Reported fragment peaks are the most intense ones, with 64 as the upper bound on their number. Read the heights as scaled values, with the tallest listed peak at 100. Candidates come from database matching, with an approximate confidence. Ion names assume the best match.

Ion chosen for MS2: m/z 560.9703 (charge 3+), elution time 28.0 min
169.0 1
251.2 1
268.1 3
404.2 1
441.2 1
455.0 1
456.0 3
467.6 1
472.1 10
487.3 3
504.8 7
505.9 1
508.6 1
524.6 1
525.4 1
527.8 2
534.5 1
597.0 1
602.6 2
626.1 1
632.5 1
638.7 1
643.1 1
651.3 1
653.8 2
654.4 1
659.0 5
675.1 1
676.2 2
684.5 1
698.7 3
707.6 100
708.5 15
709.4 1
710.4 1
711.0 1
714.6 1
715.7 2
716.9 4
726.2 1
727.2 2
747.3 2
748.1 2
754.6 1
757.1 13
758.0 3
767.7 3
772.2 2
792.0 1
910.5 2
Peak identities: 487.3 is y9 2+; 659.0 is y12 2+ +LDD; 707.6 is y13 2+ +P; 472.1 is y13 3+; 757.1 is y14 2+ +V; 268.1 is b3 +APV; 767.7 is b15 2+
Likeliest peptide: APVPLDDSNRPASLTK (99%)
PTMs: none
Calculated mass: 1679.8842 Da
Cleavages seen: 5 of 15
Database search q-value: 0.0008
Source protein: Bcl-2-associated transcription factor 1 (BCLAF1, Q9NYF8)
Protein positions: 552-567
Protein's organism: Homo sapiens
Precursor neutral mass: 1679.889 Da
Cleavage: one end was not made by the enzyme
Residues the ladder does not order: A1-P2, L5-D7, S8-T15

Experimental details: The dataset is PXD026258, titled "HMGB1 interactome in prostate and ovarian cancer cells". Organism of origin: Homo sapiens. The sample: material: cancer cells. Digestion was done with trypsin. The peptide ions were fragmented by CID; the mass spectrometer was LTQ Orbitrap Velos. MS2 resolution: low (0.5 m/z tolerance).